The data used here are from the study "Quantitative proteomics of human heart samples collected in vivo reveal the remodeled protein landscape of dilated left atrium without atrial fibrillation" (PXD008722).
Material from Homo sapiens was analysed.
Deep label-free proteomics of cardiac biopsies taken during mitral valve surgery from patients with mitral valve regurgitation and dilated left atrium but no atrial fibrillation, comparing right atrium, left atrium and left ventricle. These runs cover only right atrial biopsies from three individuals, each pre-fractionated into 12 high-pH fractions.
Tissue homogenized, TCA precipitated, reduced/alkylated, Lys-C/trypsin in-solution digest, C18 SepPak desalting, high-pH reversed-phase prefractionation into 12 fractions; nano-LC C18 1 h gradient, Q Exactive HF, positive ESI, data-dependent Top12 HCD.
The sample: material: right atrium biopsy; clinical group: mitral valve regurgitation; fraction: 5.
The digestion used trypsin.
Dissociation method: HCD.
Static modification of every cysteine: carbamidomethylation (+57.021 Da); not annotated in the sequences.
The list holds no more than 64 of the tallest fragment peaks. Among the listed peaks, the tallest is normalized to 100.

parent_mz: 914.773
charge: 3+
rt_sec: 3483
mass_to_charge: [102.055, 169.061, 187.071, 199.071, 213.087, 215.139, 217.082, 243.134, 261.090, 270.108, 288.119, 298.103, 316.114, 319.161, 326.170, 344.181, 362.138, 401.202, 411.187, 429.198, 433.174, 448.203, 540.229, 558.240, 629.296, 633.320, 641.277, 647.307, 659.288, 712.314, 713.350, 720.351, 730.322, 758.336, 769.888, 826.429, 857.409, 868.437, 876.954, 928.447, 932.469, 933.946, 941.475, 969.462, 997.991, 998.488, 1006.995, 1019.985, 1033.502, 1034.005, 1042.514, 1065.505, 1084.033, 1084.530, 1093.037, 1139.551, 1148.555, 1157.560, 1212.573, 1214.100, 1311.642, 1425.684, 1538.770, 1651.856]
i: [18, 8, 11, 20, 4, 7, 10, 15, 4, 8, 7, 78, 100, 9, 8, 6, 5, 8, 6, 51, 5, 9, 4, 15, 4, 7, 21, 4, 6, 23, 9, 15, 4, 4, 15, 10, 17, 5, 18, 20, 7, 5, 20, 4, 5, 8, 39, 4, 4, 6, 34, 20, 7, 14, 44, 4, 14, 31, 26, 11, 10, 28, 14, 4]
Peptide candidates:
1. (ac)-GSELETAMETLINVFHAHSGKEGDK (0.99)
Mods: acetylation on the N-terminus
Elemental formula: C117H184N32O42S
Theoretical neutral mass: 2741.2967 Da
Share of listed intensity explained: 96%
Bonds covered: 20 of 24
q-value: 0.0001
Protein: Protein S100-A1 (S100A1, P23297)
Protein's organism: Homo sapiens
Order taken from the database: G1-S2, G20-K21, G23-K25
Assigned peaks: 319.16 [y3]; 448.20 [y4]; 633.32 [y6]; 720.35 [y7]; 857.41 [y8]; 928.45 [y9]; 1065.51 [y10]; 1212.57 [y11]; 1311.64 [y12]; 1425.68 [y13]; 713.35 [y13++]; 1538.77 [y14]; 769.89 [y14++]; 1651.86 [y15]; 826.43 [y15++]; 876.95 [y16++]; 941.48 [y17++]; 1007.00 [y18++]; 1042.51 [y19++]; 1093.04 [y20++]; 1157.56 [y21++]; 1214.10 [y22++]; 187.07 [b2]; 316.11 [b3]; 429.20 [b4]; 558.24 [b5]; 659.29 [b6]; 730.32 [b7]; 868.44 [y16-NH3++]; 932.47 [y17-H2O++]; 997.99 [y18-H2O++]; 998.49 [y18-NH3++]; 1033.50 [y19-H2O++]; 1034.01 [y19-NH3++]; 1084.03 [y20-H2O++]; 1084.53 [y20-NH3++]; 1148.56 [y21-H2O++]; 169.06 [b2-H2O]; 298.10 [b3-H2O]; 411.19 [b4-H2O]; 540.23 [b5-H2O]; 641.28 [b6-H2O]; 712.31 [b7-H2O]; 1139.55 [b21-NH3++]; 288.12 [a3]; 401.20 [a4]; 199.07 [internal SE-H2O]; 215.14 [internal TL]; 217.08 [internal SE]; 243.13 [internal EL]; 261.09 [internal ME]; 326.17 [internal LET-H2O]; 344.18 [internal LET]; 362.14 [internal MET]; 433.17 [internal ETAM]; 102.06 [Imm-E]